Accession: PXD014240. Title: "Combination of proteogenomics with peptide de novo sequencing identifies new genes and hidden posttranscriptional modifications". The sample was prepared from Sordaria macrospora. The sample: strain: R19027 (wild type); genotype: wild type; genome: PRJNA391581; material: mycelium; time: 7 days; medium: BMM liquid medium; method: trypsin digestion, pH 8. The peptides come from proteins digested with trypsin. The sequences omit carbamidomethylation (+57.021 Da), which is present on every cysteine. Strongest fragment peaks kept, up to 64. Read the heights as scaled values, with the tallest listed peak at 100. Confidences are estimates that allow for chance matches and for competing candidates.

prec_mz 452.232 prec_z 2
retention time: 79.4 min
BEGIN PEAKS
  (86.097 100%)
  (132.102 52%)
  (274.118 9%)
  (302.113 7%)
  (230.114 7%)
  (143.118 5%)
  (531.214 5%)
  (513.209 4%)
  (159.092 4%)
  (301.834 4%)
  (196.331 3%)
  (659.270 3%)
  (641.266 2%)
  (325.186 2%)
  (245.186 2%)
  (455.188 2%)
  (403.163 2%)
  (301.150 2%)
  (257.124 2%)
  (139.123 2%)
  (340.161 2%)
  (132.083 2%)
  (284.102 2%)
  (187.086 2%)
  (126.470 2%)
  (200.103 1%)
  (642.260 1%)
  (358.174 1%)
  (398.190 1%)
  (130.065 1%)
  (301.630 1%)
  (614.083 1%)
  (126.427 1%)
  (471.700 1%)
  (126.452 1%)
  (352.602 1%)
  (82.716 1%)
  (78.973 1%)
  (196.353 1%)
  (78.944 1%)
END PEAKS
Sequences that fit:
- DWTQAGIL | strong, 95%
Modifications: none
Monoisotopic mass: 902.4498 Da
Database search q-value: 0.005
From protein: PCI domain-containing protein (SMACR_04308, A0A8S9A2G9)
Taxon: Sordaria macrospora
Precursor neutral mass: 902.449 Da
Assigned peaks: y1+ +L = 132.102; y2+ +I = 245.186; b2+ +DW = 302.113; b3+ +T = 403.163; b4+ +Q = 531.214; b6+ +AG = 659.270; b2-H2O+ = 284.102; b4-H2O+ = 513.209; b6-H2O+ = 641.266; b6-NH3+ = 642.260; a2+ = 274.118; int(QA) = 200.103; int(TQ) = 230.114; int(QAG) = 257.124; int(TQA) = 301.150; int(TQAG) = 358.174; imm. L/I = 86.097; imm. W = 159.092